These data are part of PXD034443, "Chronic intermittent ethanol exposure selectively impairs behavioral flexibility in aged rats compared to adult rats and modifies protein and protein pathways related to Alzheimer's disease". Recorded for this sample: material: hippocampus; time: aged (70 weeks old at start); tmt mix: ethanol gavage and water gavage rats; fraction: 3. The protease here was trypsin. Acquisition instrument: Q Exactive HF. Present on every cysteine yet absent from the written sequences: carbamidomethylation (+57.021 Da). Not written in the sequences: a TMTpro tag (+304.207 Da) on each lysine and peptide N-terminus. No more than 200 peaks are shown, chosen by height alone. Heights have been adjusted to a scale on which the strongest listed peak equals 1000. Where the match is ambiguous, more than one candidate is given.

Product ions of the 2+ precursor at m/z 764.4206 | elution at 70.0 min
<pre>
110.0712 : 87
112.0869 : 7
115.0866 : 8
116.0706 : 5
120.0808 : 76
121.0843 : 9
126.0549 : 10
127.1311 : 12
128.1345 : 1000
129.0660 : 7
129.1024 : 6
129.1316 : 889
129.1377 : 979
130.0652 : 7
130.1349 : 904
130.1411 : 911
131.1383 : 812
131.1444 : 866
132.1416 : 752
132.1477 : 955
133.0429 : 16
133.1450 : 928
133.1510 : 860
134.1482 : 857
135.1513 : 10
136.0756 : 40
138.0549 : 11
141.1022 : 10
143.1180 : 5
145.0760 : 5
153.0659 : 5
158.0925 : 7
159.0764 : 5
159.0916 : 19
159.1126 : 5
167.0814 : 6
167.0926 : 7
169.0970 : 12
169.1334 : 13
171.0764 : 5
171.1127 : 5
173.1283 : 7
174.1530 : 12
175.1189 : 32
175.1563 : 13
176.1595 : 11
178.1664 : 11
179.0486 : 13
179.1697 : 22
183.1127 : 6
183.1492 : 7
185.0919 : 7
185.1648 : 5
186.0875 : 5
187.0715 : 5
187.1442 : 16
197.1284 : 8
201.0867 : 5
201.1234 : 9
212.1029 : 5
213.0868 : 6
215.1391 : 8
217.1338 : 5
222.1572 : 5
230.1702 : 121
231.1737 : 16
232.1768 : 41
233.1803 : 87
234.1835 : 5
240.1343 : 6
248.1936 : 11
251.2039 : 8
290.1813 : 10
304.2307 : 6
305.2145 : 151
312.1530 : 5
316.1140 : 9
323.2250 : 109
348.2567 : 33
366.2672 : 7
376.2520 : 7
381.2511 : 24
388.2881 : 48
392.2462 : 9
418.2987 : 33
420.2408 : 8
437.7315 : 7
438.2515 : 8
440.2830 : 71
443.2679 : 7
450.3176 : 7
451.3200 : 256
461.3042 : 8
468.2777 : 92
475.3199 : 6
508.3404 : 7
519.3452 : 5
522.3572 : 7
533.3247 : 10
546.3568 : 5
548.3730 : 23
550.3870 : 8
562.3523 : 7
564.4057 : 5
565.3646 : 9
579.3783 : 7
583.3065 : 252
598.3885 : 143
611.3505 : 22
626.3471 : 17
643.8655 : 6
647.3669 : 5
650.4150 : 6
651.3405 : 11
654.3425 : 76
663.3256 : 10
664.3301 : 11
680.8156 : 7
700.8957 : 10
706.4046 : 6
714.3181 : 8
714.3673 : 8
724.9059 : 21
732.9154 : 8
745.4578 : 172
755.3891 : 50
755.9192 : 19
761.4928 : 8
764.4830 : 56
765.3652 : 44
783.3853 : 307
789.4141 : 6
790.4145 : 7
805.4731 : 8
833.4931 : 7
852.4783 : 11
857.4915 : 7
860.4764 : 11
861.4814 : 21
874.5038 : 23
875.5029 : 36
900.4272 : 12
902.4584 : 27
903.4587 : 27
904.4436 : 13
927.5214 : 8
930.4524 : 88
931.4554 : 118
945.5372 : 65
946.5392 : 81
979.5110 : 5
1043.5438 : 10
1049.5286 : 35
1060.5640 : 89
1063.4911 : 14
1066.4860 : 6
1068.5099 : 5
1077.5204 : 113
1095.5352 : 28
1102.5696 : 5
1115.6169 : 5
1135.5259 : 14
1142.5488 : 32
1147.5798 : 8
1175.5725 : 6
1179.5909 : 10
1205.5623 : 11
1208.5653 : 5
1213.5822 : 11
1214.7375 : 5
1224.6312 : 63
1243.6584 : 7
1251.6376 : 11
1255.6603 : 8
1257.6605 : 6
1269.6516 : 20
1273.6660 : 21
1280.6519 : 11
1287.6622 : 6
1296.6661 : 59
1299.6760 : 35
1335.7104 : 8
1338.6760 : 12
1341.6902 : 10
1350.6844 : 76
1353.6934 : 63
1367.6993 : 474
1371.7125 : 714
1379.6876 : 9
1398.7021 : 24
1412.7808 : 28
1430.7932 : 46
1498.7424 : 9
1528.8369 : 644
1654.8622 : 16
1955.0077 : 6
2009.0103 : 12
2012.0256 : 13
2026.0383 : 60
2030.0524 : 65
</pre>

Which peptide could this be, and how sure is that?
YDAEFFK, 99%

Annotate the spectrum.
imm(F) at 120.08; imm(F) isotope at 121.08; reporter ion at 127.13; reporter ion at 128.13; reporter ion at 129.13; reporter ion at 129.14; reporter ion at 130.13; reporter ion at 130.14; reporter ion at 131.14; reporter ion at 131.14; reporter ion at 132.14; reporter ion at 132.15; reporter ion at 133.15; reporter ion at 133.15; reporter ion at 134.15; reporter ion at 135.15; imm(Y) at 136.08; tag ion at 305.21; int DAE at 316.11; a1+ at 440.28; y1+ at 451.32; b1+ at 468.28; b2+ at 583.31; y2+ at 598.39; a3+ at 626.35; b3+ at 654.34; y3+ at 745.46; a4+ at 755.39; b4+ at 783.39; y4+ at 874.50; a5+ at 902.46; a5+ isotope at 903.46; y5-H2O+ at 927.52; b5+ at 930.45; y5+ at 945.54; y6-NH3+ at 1043.54; a6+ at 1049.53; y6+ at 1060.56; b6+ at 1077.52

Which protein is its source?
NBAS subunit of NRZ tethering complex (Nbas, F1M0U5), residues 746 to 752.

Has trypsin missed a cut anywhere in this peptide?
Zero missed sites.